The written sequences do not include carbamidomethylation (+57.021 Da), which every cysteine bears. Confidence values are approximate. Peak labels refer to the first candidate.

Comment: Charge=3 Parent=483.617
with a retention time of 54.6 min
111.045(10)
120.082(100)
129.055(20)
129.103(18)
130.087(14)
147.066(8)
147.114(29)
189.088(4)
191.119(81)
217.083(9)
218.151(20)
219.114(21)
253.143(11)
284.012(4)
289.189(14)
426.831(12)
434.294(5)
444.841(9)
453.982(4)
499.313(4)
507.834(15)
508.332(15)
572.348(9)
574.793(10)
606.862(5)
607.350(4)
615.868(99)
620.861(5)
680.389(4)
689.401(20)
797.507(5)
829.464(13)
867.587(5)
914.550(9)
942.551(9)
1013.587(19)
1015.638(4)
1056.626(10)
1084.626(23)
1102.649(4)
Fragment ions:
147.11,y1
218.15,y2
289.19,y3
867.59,y8
434.29,y8^2+
507.83,y9^2+
572.35,y10^2+
615.87,y11^2+
689.40,y12^2+
219.11,b2
129.10,y1-18
130.09,y1-17
499.31,y9-17^2+
606.86,y11-18^2+
607.35,b11-18^2+
191.12,a2
189.09,internal SQ[Deamidated]-28
217.08,internal SQ[Deamidated]
120.08,imm F
508.33,y9^2+ 13C
Interpretation: AFSQ[Deamidated]FVRPLIAAK 99%
Mods: deamidation on Q4
Chemical formula: C69H109N17O17
Backbone bonds with an ion: 8 of 12
Residues the ladder does not order: V6-I10

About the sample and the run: Taxon: Homo sapiens. Peptides were generated by digestion with trypsin. The experiment used HCD for fragmentation.